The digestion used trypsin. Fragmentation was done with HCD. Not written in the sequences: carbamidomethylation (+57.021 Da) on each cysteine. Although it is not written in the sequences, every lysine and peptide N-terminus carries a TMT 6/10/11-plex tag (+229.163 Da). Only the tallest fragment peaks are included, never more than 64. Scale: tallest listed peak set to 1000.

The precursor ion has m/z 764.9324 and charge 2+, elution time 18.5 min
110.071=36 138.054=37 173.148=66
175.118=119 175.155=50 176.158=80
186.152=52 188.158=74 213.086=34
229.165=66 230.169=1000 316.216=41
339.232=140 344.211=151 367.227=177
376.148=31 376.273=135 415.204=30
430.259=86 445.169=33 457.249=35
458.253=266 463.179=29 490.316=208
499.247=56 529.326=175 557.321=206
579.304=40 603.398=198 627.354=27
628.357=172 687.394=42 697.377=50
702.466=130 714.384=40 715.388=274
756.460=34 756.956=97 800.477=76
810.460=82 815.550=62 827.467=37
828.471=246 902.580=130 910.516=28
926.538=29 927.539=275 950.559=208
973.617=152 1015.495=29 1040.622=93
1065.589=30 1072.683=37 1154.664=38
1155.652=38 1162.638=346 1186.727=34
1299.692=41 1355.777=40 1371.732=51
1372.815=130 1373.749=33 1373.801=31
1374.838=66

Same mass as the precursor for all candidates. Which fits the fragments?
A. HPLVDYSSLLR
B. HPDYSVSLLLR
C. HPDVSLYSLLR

Which one? B, HPDYSVSLLLR. Totals of matched b and y ions: 4 for A, 8 for B and 6 for C.

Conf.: high, 99%
Fragment annotation:
y1 175.118
y8 950.559
y9 1065.589
y10 1162.638
b1 367.227
b3 579.304
b5++ 415.204
b7 1015.495
b7-H2O++ 499.247
a1 339.232
H immonium 110.071
tag ion 230.169
Likely also present: NNVASLVINK (2+, m/z 765.47): y1 376.273, b2 458.253, y2 490.316, b3 557.321, y3 603.398, b4 628.357, y4 702.466, b5 715.388, y5 815.550, b6 828.471, y6 902.580, b7 927.539, y7 973.617, b8 1040.622, y8 1072.683, b9 1154.664, y9 1186.727